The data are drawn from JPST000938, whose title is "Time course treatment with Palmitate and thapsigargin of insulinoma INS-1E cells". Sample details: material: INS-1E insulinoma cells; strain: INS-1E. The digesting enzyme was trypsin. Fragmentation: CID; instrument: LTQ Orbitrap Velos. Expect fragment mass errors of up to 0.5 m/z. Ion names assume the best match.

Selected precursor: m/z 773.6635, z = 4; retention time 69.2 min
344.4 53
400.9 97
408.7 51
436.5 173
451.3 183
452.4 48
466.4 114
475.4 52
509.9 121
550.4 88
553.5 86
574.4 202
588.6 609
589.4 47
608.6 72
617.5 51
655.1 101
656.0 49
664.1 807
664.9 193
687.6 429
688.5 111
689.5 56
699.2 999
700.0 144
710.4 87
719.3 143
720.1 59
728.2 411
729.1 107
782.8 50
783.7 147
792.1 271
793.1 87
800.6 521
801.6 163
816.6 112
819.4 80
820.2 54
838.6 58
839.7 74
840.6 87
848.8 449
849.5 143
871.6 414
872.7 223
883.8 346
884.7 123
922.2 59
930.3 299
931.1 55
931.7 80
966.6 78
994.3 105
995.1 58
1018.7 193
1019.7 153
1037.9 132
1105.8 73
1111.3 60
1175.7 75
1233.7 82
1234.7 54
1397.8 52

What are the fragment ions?
451.3 is y(1) +K(itraq8), 550.4 is y(2) +V, 816.6 is y(4) +EH, 408.7 is y(4)(2+), 931.7 is y(5) +D, 466.4 is y(5)(2+), 1175.7 is y(7) +PF, 588.6 is y(7)(2+), 664.1 is y(8)(2+) +C(triox), 728.2 is y(9)(2+) +Q, 792.1 is y(10)(2+) +Q, 848.8 is y(11)(2+) +L, 930.3 is y(12)(2+) +Y, 994.3 is y(13)(2+) +Q, 1037.9 is y(14)(2+) +S, 1111.3 is y(15)(2+) +F, 475.4 is b(2) +(itraq8)-GL, 574.4 is b(3) +V, 800.6 is b(5) +LI, 400.9 is b(5)(2+), 871.6 is b(6) +A, 436.5 is b(6)(2+), 1018.7 is b(7) +F, 509.9 is b(7)(2+), 1105.8 is b(8) +S, 553.5 is b(8)(2+), 1233.7 is b(9) +Q, 699.2 is b(10)(2+) +Y, 819.4 is b(12)(2+) +LQ, 883.8 is b(13)(2+) +Q, 687.6 is y(3) or b(4), 452.4 is y(1) M+1, 801.6 is b(5) M+1, 872.7 is b(6) M+1, 1019.7 is b(7) M+1, 1234.7 is b(9) M+1

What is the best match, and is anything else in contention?
(itraq8)-GLVLIAFSQYLQQC(triox)PFDEHVK(itraq8)
Assignment confidence: 90%